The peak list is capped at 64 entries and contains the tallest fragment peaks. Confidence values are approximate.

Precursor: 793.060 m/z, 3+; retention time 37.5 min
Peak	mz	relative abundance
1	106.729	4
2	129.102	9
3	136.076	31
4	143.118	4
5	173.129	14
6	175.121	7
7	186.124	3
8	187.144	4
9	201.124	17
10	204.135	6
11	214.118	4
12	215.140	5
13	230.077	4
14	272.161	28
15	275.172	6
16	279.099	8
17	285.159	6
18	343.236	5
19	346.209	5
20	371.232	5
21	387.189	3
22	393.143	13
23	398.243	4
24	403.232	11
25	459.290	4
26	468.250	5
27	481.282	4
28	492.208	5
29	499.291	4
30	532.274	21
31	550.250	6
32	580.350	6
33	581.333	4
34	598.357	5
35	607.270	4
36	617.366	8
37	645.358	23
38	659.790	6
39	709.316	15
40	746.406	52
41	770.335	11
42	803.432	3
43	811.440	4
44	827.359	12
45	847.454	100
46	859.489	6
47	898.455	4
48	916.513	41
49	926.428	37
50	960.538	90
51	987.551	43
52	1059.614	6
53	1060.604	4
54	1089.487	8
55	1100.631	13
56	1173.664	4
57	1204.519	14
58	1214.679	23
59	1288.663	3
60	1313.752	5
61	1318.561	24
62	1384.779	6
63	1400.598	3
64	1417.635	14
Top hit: KEEYGYGVYDNVITTLEVER - 0.99
Formula: C106H161N25O37
Protein: H(2)/formate:CoB-CoM heterodisulfide,ferredoxin reductase subunit A (hdrA, Q6LWL2)
Protein's organism: Methanococcus maripaludis
Observed mass: 2376.158 Da
Interpreted peaks:
* 136.076 = imm(Y)
* 175.121 = y1
* 186.124 = NV-CO internal
* 187.144 = IT-CO internal
* 214.118 = NV internal
* 215.140 = IT internal
* 230.077 = DN internal
* 279.099 = YD internal
* 387.189 = b3
* 393.143 = YDN internal
* 403.232 = y3
* 492.208 = VYDN internal
* 532.274 = y4
* 550.250 = b4
* 607.270 = b5
* 645.358 = y5
* 659.790 = b11 2+
* 709.316 = b12 2+
* 746.406 = y6
* 770.335 = b6
* 827.359 = b7
* 847.454 = y7
* 926.428 = b8
* 960.538 = y8
* 1059.614 = y9
* 1089.487 = b9
* 1173.664 = y10
* 1204.519 = b10
* 1288.663 = y11
* 1318.561 = b11
* 1400.598 = b12-NH3
* 1417.635 = b12
Another precursor seems to contribute: TVAVNLAGIEGTLAAGK/2 at m/z 792.95, with b2 201.124, y2 204.135, b3 272.161, y3 275.172, y4 346.209, b4 371.232, y5 459.290, b6 598.357, y7 617.366, y9 859.489, y10 916.513, y11 987.551, y12 1100.631, y13 1214.679, y14 1313.752, y15 1384.779

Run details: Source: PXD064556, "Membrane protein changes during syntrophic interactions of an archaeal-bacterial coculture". Species listed for the study: Nitratidesulfovibrio vulgaris str. Hildenborough and Methanococcus maripaludis S2. enzyme=trypsin. Spectra were recorded on Orbitrap Exploris 480 using HCD fragmentation.